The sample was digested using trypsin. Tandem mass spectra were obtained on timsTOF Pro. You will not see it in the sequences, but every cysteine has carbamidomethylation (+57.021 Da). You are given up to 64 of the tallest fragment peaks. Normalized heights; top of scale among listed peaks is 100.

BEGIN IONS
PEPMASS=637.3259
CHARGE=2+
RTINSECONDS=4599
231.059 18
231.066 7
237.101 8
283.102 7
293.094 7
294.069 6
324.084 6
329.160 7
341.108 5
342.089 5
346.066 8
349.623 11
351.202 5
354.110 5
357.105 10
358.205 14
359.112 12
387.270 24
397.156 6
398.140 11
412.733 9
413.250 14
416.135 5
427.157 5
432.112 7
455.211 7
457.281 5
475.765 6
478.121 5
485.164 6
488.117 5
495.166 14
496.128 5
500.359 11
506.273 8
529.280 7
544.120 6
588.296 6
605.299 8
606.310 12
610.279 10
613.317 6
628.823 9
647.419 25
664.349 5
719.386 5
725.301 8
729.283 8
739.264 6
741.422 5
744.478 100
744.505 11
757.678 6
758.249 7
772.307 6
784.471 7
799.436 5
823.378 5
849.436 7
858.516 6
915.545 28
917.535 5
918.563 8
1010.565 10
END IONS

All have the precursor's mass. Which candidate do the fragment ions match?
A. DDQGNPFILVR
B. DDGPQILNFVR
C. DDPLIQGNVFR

DDQGNPFILVR, candidate A. Matched b and y fragment ions: 8 for A, 1 for B and 1 for C.

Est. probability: 99%
Annotation: 387.27 (y3), 500.36 (y4), 647.42 (y5), 744.48 (y6), 858.52 (y7), 915.55 (y8), 231.06 (b2), 416.14 (b4), 341.11 (b3-H2O), 342.09 (b3-NH3), 628.82 (p-NH3²⁺)